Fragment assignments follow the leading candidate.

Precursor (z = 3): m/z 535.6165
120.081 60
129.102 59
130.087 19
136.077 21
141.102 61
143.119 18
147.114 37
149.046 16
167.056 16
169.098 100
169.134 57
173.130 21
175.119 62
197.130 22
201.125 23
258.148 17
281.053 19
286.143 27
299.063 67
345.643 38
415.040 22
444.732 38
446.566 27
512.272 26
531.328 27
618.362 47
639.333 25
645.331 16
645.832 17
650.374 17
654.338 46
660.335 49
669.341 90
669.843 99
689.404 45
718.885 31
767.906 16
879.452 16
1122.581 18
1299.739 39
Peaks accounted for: 175.12 -> y1, 531.33 -> y5, 618.36 -> y6, 689.40 -> y7, 669.34 -> y13 2+, 446.57 -> y13 3+, 718.89 -> y14 2+, 169.10 -> b2, 660.34 -> y13-H2O 2+, 141.10 -> a2, 669.84 -> y13 2+ M+1
Best candidate: APVPASELLASGVLSR with a calcium ion in place of two protons (+37.947 Da) (unlocalised)
Match confidence: 0.40
Other possibilities: something unlisted (0.60)

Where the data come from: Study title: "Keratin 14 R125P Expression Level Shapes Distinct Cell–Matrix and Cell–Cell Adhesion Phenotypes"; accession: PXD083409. Sample source (organism): Homo sapiens. The sample: material: integrin adhesion complexes from keratinocytes; time: 72 h culture; extract: DTBP-crosslinked integrin adhesion complex isolation, in-gel trypsin digestion. The enzyme used for digestion was trypsin. Instrument: Q Exactive HF.